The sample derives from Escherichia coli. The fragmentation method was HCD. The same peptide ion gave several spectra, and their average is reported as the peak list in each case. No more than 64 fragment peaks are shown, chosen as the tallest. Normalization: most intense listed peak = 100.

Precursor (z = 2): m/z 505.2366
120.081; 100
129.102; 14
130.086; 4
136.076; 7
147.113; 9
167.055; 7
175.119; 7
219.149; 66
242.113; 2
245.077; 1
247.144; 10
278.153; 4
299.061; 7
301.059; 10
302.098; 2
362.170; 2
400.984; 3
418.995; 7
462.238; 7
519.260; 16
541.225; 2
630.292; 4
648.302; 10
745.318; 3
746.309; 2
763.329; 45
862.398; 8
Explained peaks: 147.113: y1+ +K, 278.153: y2+ +M, 462.238: y4+ +PS, 519.260: y5+ +G, 648.302: y6+ +E, 763.329: y7+ +D, 862.398: y8+ +V, 247.144: b2+ +FV, 362.170: b3+ +D, 129.102: y1-H2O+, 130.086: y1-NH3+, 630.292: y6-H2O+, 745.318: y7-H2O+, 746.309: y7-NH3+, 219.149: a2+, 242.113: internal-GPS, 245.077: internal-DE, 302.098: internal-DEG, 120.081: imm(F)
Best hit: FVDEGPSMK 0.99
Mods: none
Formula: C44H68N10O15S
Calculated monoisotopic mass: 1008.4586 Da
Cleavages seen: 7 of 8
Protein match: Large ribosomal subunit protein uL22 (rplV, P61175)
Residues: 75-83
Taxon: Escherichia coli
Order not shown by the fragments: P6-S7